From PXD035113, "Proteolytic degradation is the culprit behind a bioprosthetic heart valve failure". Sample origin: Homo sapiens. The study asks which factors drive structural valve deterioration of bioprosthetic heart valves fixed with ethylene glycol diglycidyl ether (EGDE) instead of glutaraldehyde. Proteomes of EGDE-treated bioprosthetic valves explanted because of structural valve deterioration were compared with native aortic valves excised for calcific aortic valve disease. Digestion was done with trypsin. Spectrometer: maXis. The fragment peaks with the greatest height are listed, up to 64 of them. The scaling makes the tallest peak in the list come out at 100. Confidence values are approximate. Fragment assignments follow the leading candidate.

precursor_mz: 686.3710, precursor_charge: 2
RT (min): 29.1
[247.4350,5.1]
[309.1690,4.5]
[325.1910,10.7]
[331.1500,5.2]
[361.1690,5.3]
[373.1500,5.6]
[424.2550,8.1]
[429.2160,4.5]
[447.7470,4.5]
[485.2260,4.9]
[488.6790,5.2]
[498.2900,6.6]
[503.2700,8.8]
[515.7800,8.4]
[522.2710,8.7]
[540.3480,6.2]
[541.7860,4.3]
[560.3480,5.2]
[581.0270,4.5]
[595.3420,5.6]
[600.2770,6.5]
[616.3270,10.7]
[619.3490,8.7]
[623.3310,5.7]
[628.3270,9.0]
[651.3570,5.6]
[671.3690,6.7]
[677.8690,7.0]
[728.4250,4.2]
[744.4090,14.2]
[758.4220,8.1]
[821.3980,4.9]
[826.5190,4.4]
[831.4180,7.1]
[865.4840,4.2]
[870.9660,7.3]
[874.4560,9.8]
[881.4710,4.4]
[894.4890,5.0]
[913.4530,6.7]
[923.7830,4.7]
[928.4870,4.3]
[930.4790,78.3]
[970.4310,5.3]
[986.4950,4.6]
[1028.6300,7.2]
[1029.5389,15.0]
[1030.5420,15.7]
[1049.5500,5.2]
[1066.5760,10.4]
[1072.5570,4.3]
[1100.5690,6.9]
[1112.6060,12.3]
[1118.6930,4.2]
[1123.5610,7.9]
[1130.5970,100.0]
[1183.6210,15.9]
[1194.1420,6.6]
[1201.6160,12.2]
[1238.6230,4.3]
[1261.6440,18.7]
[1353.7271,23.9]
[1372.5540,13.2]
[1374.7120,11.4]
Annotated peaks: y4 (503.2700), y6 (744.4090), y8 (930.4790), y9 (1029.5389), y10 (1130.5970), y11 (1201.6160), b6 (628.3270), y8-NH3 (913.4530), y11-H2O (1183.6210), b3-H2O (325.1910), b4-H2O (424.2550), precursor-NH3++ (677.8690), y9 13C (1030.5420)
Peptide call: [Carbamidomethyl]-LATVGELQAAWR 0.85 / something unlisted 0.15
Mods: carbamidomethylation on the N-terminus; Theoretical neutral mass: 1370.7306 Da; Cleavages seen: 6 of 11; Source protein: Versican core protein (VCAN, P13611); Residues: 277-288; Protein's organism: Homo sapiens; Stretches of unproven order: G5-E6, L7-Q8, A9-R12